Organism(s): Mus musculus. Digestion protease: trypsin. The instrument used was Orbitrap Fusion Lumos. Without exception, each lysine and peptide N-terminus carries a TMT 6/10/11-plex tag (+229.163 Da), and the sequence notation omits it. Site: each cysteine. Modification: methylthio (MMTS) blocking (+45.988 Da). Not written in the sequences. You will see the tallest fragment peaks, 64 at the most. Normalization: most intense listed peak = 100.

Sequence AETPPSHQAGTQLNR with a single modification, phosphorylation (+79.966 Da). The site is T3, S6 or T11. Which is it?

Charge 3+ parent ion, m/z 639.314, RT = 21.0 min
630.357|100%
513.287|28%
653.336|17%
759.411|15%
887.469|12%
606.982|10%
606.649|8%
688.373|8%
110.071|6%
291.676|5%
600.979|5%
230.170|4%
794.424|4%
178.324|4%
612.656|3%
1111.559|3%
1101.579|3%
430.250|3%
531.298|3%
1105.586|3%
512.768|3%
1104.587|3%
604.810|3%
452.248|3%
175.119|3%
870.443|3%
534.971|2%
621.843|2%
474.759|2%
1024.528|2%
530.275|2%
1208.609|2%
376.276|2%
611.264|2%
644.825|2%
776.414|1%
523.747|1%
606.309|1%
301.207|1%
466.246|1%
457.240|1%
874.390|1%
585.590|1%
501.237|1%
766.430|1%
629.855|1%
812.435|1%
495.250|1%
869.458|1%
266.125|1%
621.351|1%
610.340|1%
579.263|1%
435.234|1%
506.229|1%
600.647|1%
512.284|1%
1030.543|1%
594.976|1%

The fragment evidence, y11^2+ at 604.810, y12^2+ at 653.336 and y10 at 1111.559, agrees with T3 but not with S6. Putting the modification on T3 matches y12^2+ at 653.336, y7 at 759.411 and y8 at 887.469; putting it on T11 does not. T3 carries the modification: AET(ph)PPSHQAGTQLNR.

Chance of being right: 0.99
Marked peaks: 110.07 imm. H, 175.12 y1, 230.17 cleaved tag, 266.13 HQ internal, 301.21 b1, 430.25 b2, 435.23 y8-H2O^2+, 457.24 TQLN internal, 466.25 b7-H3PO4^2+, 506.23 b7-H2O^2+, 512.77 y9^2+, 513.29 b3-H3PO4, 530.28 b8-H3PO4^2+, 579.26 b8^2+, 604.81 y11^2+, 606.65 parent-H3PO4^3+, 606.98 parent-H3PO4^3+ iso1, 610.34 b4-H3PO4, 611.26 b3, 644.83 b11-H3PO4^2+, 653.34 y12^2+, 688.37 y6, 759.41 y7, 794.42 b6-H3PO4, 869.46 y8-H2O, 870.44 y8-NH3, 874.39 b6-H2O, 887.47 y8, 1024.53 y9, 1111.56 y10, 1208.61 y11